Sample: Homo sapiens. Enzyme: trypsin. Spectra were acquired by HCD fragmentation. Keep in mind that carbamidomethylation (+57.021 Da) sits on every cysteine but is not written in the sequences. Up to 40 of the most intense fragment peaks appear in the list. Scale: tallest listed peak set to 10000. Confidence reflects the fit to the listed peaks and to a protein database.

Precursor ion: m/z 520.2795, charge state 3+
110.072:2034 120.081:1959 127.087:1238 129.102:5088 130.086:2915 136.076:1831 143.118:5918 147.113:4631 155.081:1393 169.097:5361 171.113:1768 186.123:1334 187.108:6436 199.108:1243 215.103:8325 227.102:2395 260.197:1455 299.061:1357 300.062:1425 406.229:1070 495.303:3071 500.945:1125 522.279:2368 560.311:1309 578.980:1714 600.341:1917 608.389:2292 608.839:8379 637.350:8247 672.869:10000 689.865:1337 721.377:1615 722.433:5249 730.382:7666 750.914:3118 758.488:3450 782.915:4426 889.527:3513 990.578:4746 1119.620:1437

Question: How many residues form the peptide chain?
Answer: 14 amino acid residues.

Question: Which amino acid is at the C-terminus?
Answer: It is lysine (K).

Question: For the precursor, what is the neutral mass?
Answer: It comes to 1557.817 Da, via (m/z − 1.00728) × 3.

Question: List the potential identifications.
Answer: VDAGPETMTQRLLK (high, 99%)

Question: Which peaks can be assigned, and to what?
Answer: 672.869 (y12^2); 608.839 (y10^2); 215.103 (b2); 637.350 (y11^2); 730.382 (y13^2); 187.108 (a2); 129.102 (y1-H2O); 990.578 (y8); 147.113 (y1); 889.527 (y7); 758.488 (y6); 130.086 (y1-NH3); 227.102 (internal-PE); 721.377 (y13-H2O^2); 260.197 (y2); 1119.620 (y9); 155.081 (internal-GP); 560.311 (y9^2); 199.108 (internal-PE-CO); 127.087 (internal-GP-CO)

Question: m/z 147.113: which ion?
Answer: Identity of m/z 147.113: y1 - the last residue (K), charge 1+.

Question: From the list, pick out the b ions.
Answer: b2.

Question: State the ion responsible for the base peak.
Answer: m/z 672.869 is y12^2: the last 12 residues (AGPETMTQRLLK), charge 2+.

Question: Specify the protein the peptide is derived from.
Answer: Adenylate kinase isoenzyme 1 (AK1, P00568), residues 118 to 131.